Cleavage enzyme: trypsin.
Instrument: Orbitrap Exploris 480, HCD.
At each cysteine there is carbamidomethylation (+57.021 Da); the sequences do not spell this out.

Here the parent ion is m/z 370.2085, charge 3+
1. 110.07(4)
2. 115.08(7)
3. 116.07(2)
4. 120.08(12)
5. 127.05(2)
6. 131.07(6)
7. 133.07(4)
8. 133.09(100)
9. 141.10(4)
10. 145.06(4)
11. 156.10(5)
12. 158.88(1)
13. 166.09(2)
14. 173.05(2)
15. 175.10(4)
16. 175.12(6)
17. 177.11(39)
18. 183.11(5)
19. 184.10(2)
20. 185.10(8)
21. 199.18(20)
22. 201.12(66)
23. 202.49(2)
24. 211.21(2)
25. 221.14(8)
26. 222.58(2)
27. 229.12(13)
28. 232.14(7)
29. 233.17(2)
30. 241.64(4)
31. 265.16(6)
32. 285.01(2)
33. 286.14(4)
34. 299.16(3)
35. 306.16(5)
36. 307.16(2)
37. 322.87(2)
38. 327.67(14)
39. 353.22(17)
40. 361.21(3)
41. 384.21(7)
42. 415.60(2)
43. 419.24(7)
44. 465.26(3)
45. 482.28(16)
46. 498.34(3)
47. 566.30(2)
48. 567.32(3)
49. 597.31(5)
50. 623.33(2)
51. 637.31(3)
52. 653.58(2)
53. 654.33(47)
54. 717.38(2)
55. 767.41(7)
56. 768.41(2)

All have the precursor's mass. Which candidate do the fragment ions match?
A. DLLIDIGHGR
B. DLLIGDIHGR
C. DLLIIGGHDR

The answer is B. Count of matched b and y ions: 8 for A, 12 for B and 6 for C.

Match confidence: very high
Ions assigned: 110.07 H immonium, 145.06 int. GD-28, 173.05 int. GD, 175.12 y1, 185.10 y3^2, 201.12 a2, 229.12 b2, 232.14 y2, 241.64 y4^2, 286.14 int. IGD, 299.16 y5^2, 327.67 y6^2, 384.21 y7^2, 465.26 y4-17, 482.28 y4, 597.31 y5, 654.33 y6, 767.41 y7